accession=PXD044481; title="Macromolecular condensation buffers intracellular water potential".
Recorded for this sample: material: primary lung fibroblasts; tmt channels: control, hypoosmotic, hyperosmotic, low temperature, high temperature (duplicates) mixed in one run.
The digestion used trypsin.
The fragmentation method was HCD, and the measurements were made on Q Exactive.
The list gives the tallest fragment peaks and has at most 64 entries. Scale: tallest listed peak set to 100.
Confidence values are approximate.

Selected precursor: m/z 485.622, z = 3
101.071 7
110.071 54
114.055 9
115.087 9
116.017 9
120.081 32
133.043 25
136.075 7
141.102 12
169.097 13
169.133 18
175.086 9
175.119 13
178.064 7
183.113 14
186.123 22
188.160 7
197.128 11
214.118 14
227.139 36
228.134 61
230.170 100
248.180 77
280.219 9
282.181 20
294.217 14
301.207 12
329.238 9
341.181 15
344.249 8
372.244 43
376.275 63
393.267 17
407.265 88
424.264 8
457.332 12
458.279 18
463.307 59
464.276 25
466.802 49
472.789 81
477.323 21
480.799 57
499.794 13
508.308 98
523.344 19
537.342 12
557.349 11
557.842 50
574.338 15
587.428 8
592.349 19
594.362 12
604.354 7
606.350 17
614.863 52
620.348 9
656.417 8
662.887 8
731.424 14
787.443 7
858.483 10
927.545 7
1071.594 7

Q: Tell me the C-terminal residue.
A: Lysine, symbol K.

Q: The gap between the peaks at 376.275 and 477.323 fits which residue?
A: That is a gap of 101.048, so it matches threonine (T) (residue mass 101.048).

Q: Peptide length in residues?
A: Its length is 11 residues.

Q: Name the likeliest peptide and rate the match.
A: [Acetyl]-ALNVAPVRDTK[TMT6plex] (firm)

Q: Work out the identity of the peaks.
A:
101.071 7 none
110.071 54 none
114.055 9 b1
115.087 9 none
116.017 9 none
120.081 32 none
133.043 25 none
136.075 7 none
141.102 12 none
169.097 13 none
169.133 18 none
175.086 9 none
175.119 13 none
178.064 7 none
183.113 14 none
186.123 22 none
188.160 7 none
197.128 11 none
214.118 14 none
227.139 36 b2
228.134 61 none
230.170 100 whole tag
248.180 77 none
280.219 9 none
282.181 20 none
294.217 14 none
301.207 12 none
329.238 9 none
341.181 15 b3
344.249 8 none
372.244 43 none
376.275 63 y1
393.267 17 none
407.265 88 none
424.264 8 y5^2
457.332 12 none
458.279 18 none
463.307 59 none
464.276 25 y6-NH3^2
466.802 49 none
472.789 81 y6^2
477.323 21 y2
480.799 57 none
499.794 13 y7-NH3^2
508.308 98 y7^2
523.344 19 none
537.342 12 none
557.349 11 none
557.842 50 y8^2
574.338 15 y3-H2O
587.428 8 none
592.349 19 y3
594.362 12 none
604.354 7 none
606.350 17 y9-NH3^2
614.863 52 y9^2
620.348 9 none
656.417 8 none
662.887 8 y10-NH3^2
731.424 14 y4-NH3
787.443 7 none
858.483 10 none
927.545 7 y6-NH3
1071.594 7 none

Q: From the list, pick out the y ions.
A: y1, y2, y3, y5, y6, y7, y8 and y9.

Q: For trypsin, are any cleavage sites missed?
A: 1 missed, following R8.

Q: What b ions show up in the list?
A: b1, b2 and b3.

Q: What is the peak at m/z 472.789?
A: Identity of m/z 472.789: y6^2 - the last 6 residues (PVRDTK), charge 2+.